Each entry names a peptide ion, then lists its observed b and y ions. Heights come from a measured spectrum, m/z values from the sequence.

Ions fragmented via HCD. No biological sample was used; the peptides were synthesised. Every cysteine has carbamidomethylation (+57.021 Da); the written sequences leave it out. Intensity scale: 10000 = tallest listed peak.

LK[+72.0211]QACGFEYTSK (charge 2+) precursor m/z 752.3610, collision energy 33
314.207 ... 10000 [b2]
498.256 ... 4841 [y4]
831.388 ... 4641 [y7]
335.193 ... 4358 [y3]
234.145 ... 3337 [y2]
627.298 ... 2976 [y5]
442.266 ... 2306 [b3]
147.113 ... 2146 [y1]
774.367 ... 1288 [y6]
513.303 ... 857 [b4]

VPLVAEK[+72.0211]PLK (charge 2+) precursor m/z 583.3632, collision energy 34
856.514 ... 10000 [y7]
757.445 ... 7603 [y6]
969.598 ... 6045 [y8]
357.250 ... 4929 [y3]
533.829 ... 4844 [y9++]
310.213 ... 3174 [b3]
197.128 ... 3005 [b2]
557.366 ... 1807 [y4]
1066.651 ... 1693 [y9]
686.408 ... 1497 [y5]
147.113 ... 1431 [y1]
409.281 ... 703 [b4]
260.197 ... 543 [y2]
809.477 ... 192 [b7]
609.361 ... 144 [b6]
405.242 ... 110 [b7++]

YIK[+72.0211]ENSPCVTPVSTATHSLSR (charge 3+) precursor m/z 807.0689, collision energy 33
1155.612 ... 10000 [y11]
1256.659 ... 5542 [y12]
807.388 ... 3364 [b6]
959.490 ... 2720 [y9]
175.119 ... 2030 [y1]
477.271 ... 1879 [b3]
578.309 ... 1462 [y11++]
730.858 ... 1215 [b12++]
872.458 ... 1148 [y8]
1355.728 ... 1103 [y13]
262.151 ... 1046 [y2]
277.155 ... 921 [b2]
599.326 ... 852 [y5]
462.267 ... 804 [y4]
771.411 ... 786 [y7]
1058.559 ... 781 [y10]
375.235 ... 776 [y3]
606.313 ... 671 [b4]
971.968 ... 561 [y18++]
700.374 ... 548 [y6]
404.198 ... 530 [b6++]
300.167 ... 527 [y5++]

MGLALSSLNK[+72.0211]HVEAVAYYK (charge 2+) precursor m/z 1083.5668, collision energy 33
302.153 ... 10000 [b3]
310.176 ... 7358 [y2]
373.190 ... 6733 [b4]
473.239 ... 5405 [y3]
544.277 ... 5381 [y4]
942.493 ... 5103 [y8]
843.425 ... 4910 [y7]
1680.859 ... 4221 [y14]
147.113 ... 3923 [y1]
189.069 ... 3572 [b2]
1079.552 ... 3425 [y9]
1393.711 ... 3042 [y11]

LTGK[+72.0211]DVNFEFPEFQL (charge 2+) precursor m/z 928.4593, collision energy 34
633.324 ... 10000 [y5]
260.160 ... 4495 [y2]
587.304 ... 3118 [b5]
407.229 ... 2927 [y3]
1076.526 ... 2856 [b9]
780.393 ... 2462 [y6]
947.483 ... 2375 [b8]
800.415 ... 2139 [b7]
686.372 ... 2123 [b6]
1223.594 ... 1925 [b10]
472.277 ... 1400 [b4]
132.102 ... 1124 [y1]
215.139 ... 1083 [b2]
1449.690 ... 459 [b12]
1320.647 ... 320 [b11]

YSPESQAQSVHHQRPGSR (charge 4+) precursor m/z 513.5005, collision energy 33
787.898 ... 10000 [y14++]
580.805 ... 7920 [y10++]
600.966 ... 7544 [y16+++]
680.353 ... 7275 [y12++]
487.755 ... 6348 [y8++]
644.835 ... 6162 [y11++]
525.601 ... 5088 [y14+++]
852.420 ... 4861 [y15++]
251.103 ... 3882 [b2]
419.226 ... 3191 [y7++]
744.382 ... 2966 [y13++]
325.506 ... 1948 [y8+++]
537.289 ... 1752 [y9++]
350.696 ... 1473 [y6++]
416.225 ... 1305 [y4]
358.529 ... 1201 [y9+++]

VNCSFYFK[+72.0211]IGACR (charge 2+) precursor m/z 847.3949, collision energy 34
175.119 ... 10000 [y1]
214.119 ... 1555 [b2]
1594.714 ... 1030 [y12]
463.208 ... 506 [y4]

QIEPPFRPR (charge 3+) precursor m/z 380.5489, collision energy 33
385.227 ... 10000 [y6++]
175.119 ... 8604 [y1]
336.701 ... 6475 [y5++]
672.394 ... 3022 [y5]
272.172 ... 1553 [y2]
449.748 ... 927 [y7++]
288.174 ... 638 [y4++]
575.341 ... 592 [y4]
428.273 ... 250 [y3]
769.447 ... 247 [y6]
506.290 ... 155 [y8++]
242.150 ... 108 [b2]
214.640 ... 101 [y3++]
136.589 ... 58 [y2++]

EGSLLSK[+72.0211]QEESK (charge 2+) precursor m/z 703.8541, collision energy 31
907.437 ... 10000 [y7]
1020.521 ... 4290 [y8]
274.103 ... 2593 [b3]
234.145 ... 1847 [y2]
492.230 ... 1837 [y4]
820.405 ... 1591 [y6]
620.289 ... 1526 [y5]
387.187 ... 1370 [b4]
147.113 ... 947 [y1]
187.071 ... 921 [b2]
1133.605 ... 588 [y9]
363.187 ... 492 [y3]
510.764 ... 364 [y8++]
454.222 ... 358 [y7++]
1220.637 ... 351 [y10]
500.271 ... 222 [b5]
567.306 ... 201 [y9++]
639.333 ... 105 [y11++]
1044.521 ... 95 [b9]
1277.658 ... 67 [y11]
630.801 ... 47 [b11++]
410.706 ... 28 [y6++]
610.822 ... 24 [y10++]
1260.595 ... 16 [b11]
915.478 ... 9 [b8]